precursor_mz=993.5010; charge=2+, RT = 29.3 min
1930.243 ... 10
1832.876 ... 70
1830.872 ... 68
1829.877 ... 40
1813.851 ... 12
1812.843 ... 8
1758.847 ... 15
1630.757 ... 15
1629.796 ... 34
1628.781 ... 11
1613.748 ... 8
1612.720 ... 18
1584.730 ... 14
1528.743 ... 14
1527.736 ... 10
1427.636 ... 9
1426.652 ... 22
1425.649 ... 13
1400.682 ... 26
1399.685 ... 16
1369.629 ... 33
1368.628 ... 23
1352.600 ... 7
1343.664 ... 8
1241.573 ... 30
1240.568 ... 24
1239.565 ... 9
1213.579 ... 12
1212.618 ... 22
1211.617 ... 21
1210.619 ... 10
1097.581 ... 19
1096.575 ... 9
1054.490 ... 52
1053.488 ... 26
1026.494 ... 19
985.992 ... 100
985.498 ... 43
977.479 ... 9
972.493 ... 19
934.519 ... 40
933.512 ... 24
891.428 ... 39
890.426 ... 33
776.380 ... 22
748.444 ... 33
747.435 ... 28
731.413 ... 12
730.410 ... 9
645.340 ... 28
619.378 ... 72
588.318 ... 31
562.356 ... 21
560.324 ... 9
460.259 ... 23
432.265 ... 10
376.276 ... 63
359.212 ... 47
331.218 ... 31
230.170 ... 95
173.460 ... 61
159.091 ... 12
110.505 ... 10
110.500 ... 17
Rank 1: (tmt)-ETQGMNYWQGWK(tmt)
Probability: 0.99
Modifications: a TMT 6/10/11-plex tag on the N-terminus and a TMT 6/10/11-plex tag on K12
Formula: C85[13C]8H134N20[15N]2O24S
Calculated monoisotopic mass: 1984.9871 Da
Precursor mass error: +0.2 ppm
Bond coverage: 11 of 11
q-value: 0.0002
Fragment annotation:
159.091,imm W
230.170,cleaved tag
331.218,a1+
359.212,b1+
376.276,y1+
432.265,a2+
460.259,b2+
560.324,a3+
562.356,y2+
588.318,b3+
619.378,y3+
645.340,b4+
730.410,y4-NH3+
747.435,y4+
776.380,b5+
890.426,b6+
933.512,y5+
1053.488,b7+
1096.575,y6+
1210.619,y7+
1239.565,b8+

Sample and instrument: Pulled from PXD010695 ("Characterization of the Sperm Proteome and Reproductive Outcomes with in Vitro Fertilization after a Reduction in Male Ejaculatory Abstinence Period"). The sample was obtained from Homo sapiens. Sample details: material: sperm from semen; clinical group: normal. The protease here was trypsin. The spectra come from Orbitrap Fusion, and fragmentation was by HCD.